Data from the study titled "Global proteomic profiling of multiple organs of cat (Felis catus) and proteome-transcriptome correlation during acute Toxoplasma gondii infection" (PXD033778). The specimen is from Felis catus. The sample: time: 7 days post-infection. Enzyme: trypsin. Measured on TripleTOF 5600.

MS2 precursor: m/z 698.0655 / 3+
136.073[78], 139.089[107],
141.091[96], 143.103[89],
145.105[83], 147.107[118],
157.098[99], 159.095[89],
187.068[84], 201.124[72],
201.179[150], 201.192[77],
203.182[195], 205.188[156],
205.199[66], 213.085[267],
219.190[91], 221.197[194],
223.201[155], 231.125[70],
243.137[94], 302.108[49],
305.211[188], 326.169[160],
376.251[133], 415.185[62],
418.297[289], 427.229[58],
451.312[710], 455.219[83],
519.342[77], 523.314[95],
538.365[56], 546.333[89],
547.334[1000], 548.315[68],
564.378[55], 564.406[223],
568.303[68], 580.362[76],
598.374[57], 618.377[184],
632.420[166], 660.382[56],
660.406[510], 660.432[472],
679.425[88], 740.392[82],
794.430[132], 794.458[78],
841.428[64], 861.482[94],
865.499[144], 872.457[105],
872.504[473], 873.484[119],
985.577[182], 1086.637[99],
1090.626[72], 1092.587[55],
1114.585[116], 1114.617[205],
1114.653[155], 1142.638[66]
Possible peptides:
- (+304.21)-LEIPDLELADDLK(+304.21) [0.99]
Modified residues: an iTRAQ 8-plex tag on the N-terminus and an iTRAQ 8-plex tag on K13 | Elemental formula: C80[13C]14H158N20[15N]2O30 | Share of listed intensity explained: 51% | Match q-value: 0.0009 | Protein's organism: Felis catus | Neutral mass: 2091.175 Da | Residues whose order the peaks leave open: P4-D5
Assignments:
m/z 451.312: y1
m/z 564.406: y2
m/z 679.425: y3
m/z 794.458: y4
m/z 865.499: y5
m/z 418.297: b1
m/z 547.334: b2
m/z 660.432: b3
m/z 872.504: b5
m/z 985.577: b6
m/z 1114.617: b7
m/z 519.342: a2
m/z 632.420: a3
m/z 1086.637: a7
m/z 213.085: int(PD)
m/z 326.169: int(IPD)
m/z 415.185: int(LADD)
m/z 568.303: int(PDLEL)
m/z 305.211: whole tag